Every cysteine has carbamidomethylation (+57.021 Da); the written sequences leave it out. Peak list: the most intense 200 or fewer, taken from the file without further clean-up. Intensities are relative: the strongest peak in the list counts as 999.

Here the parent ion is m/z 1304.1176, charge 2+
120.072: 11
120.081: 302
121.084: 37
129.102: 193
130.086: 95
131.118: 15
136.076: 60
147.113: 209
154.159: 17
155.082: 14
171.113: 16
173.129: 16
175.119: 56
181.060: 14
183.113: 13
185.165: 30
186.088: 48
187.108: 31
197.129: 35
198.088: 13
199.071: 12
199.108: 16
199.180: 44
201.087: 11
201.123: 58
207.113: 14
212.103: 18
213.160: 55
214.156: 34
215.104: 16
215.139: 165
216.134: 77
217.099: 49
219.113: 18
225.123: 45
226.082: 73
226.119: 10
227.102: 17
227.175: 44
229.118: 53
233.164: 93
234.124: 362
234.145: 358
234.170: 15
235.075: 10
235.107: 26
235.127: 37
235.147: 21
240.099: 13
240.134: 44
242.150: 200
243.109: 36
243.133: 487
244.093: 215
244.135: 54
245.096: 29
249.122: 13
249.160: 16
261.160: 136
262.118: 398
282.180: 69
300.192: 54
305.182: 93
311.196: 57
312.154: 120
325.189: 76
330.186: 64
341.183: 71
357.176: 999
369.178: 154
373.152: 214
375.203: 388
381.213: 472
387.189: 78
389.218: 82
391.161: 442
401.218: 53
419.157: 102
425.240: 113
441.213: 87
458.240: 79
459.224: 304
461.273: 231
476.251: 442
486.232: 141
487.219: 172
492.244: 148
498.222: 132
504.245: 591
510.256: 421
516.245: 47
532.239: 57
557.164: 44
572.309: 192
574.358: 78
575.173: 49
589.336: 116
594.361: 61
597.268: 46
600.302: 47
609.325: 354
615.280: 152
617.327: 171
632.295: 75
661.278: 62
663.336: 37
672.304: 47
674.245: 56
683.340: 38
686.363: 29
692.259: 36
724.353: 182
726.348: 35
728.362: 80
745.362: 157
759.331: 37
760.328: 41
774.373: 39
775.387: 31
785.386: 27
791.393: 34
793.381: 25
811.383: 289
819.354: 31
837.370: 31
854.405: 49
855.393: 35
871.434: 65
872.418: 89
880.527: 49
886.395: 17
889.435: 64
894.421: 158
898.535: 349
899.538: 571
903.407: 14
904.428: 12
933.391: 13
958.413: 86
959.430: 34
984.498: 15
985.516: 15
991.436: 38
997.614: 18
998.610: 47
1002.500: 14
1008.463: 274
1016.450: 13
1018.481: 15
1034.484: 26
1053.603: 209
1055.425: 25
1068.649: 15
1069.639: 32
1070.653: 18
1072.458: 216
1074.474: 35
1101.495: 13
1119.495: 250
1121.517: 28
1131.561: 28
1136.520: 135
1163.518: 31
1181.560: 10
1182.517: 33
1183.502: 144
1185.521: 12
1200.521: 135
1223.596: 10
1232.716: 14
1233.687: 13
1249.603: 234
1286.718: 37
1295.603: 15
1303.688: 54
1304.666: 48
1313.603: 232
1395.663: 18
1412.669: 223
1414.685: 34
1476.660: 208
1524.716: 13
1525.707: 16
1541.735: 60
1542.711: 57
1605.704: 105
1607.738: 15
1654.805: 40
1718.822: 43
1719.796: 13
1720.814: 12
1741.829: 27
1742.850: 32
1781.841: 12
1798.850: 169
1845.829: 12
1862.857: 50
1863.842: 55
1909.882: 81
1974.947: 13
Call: IENFLQGSLEYLQNM(ox)SDVEFSK
Confidence in the match: almost certain, 99%
Elemental formula: C115H175N27O40S
Precursor error: -0.1 ppm
Intensity explained: 65%
Bonds covered: 20 of 21
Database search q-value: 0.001
Order not fixed by the main ion series: I1-E2
Labelled peaks: 120.081: immonium F; 121.084: immonium F iso1; 129.102: y1-18; 130.086: y1-17; 136.076: immonium Y; 147.113: y1; 173.129: int(SL-28); 183.113: int(SL-18); 186.088: int(QG); 187.108: int(DV-28); 201.123: int(SL); 207.113: int(FS-28); 214.156: int(LQ-28); 215.104: int(DV); 215.139: a2; 216.134: y2-18; 217.099: int(FS-18); 225.123: b2-18; 226.082: int(EN-18); 229.118: int(VE); 233.164: int(FL-28); 234.124: int(NF-28); 234.145: y2; 234.170: int(FL-28) iso1; 235.075: int(M(ox)S); 235.107: int(FS); 242.150: int(LQ); 243.109: int(QN); 243.133: b2; 244.093: int(EN); 244.135: b2 iso1; 245.096: int(EN) iso1; 261.160: int(FL); 262.118: int(NF); 357.176: b3; 373.152: int(ENF-18); 375.203: int(NFL); 381.213: y3; 387.189: int(GSLE); 389.218: int(FLQ); 391.161: int(ENF); 476.251: a4; 486.232: b4-18; 487.219: b4-17; 492.244: y4-18; 504.245: b4; 510.256: y4; 589.336: a5; 600.302: b5-17; 609.325: y5; 617.327: b5; 724.353: y6; 728.362: b6-17; 785.386: b7-17; 793.381: y7-18; 811.383: y7; 871.434: b8-18; 872.418: b8-17; 889.435: b8; 894.421: y15-18^2; 903.407: y15^2; 958.413: y8; 1008.463: y9-64; 1055.425: y9-17; 1072.458: y9; 1131.561: b10; 1136.520: y10-64; 1182.517: y10-18; 1183.502: y10-17; 1200.521: y10; 1249.603: y11-64; 1295.603: p-17^2; 1313.603: y11; 1412.669: y12-64; 1476.660: y12; 1605.704: y13; 1741.829: y15-64; 1798.850: y16-64; 1845.829: y16-17; 1862.857: y16

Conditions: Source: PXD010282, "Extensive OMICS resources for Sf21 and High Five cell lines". The study's record names Spodoptera frugiperda and Trichoplusia ni. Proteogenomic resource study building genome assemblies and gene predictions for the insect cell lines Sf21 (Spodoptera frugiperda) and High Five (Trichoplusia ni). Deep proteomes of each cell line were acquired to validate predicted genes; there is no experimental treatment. Sample details: strain: Sf21; material: cells; extract: tryptic peptides, high pH reversed-phase prefractionated; method: MaxQuant Andromeda peak list, HCD FTMS. The peptides result from digestion with trypsin. Fragment m/z values are singly charged equivalents where a charge could be assigned, and as recorded otherwise.